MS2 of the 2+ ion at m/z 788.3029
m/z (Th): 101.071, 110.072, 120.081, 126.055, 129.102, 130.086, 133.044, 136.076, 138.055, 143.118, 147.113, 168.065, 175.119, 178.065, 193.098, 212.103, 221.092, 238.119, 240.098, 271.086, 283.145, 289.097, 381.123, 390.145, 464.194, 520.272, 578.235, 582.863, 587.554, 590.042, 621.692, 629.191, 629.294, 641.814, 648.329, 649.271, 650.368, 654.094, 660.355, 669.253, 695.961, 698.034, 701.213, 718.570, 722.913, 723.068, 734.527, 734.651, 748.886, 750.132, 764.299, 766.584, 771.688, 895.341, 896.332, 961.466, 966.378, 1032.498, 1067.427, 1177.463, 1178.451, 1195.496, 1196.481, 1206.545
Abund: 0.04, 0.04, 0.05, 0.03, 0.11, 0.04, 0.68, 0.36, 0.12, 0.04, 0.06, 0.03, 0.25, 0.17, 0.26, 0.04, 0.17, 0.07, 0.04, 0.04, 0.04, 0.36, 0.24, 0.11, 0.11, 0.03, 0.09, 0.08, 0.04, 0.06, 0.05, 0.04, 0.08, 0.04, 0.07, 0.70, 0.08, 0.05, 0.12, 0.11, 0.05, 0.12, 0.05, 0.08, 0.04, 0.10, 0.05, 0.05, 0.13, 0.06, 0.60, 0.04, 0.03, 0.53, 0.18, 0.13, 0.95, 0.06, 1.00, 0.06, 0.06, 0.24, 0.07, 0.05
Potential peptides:
1) GYC[+57.0215]QTAMDANC[+57.0215]ER (0.99)
Chemical formula: C60H94N20O24S3 | Calculated mass: 1574.5912 Da | Error: +0.0 ppm | Share of listed intensity explained: 68% | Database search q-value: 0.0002 | From protein: DNA-directed RNA polymerases II subunit, putative (Tb10.389.0110, Q388R5) | Position in protein: 95-107 | Taxon: Trypanosoma brucei | Measured neutral mass: 1574.591 Da | Order not fixed by the main ion series: G1-Y2, C11-E12
Identified fragments:
- y1+, 175.119
- y3+, 464.194
- y4+, 578.235
- y5+, 649.271
- y6+, 764.299
- y7+, 895.341
- y8+, 966.378
- y9+, 1067.427
- b2+, 221.092
- b3+, 381.123
- y10-H2O+, 1177.463
- y10-NH3+, 1178.451
- y11-H2O++, 669.253
- a2+, 193.098
- internal C[+57.0215]Q, 289.097
- internal C[+57.0215]QT, 390.145
- imm Q, 101.071
- imm C(cam), 133.044
- imm Y, 136.076

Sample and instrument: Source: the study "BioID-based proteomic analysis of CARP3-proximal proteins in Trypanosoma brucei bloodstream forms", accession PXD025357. The sample was prepared from Trypanosoma brucei. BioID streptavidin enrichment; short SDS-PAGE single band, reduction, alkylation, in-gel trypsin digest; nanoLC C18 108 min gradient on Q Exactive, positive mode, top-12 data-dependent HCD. Sample conditions: material: cells; time: bloodstream form. Peptides were generated by digestion with trypsin. Instrument: Q Exactive. Processing: isotope clusters collapsed and converted to charge 1; other peaks left as measured.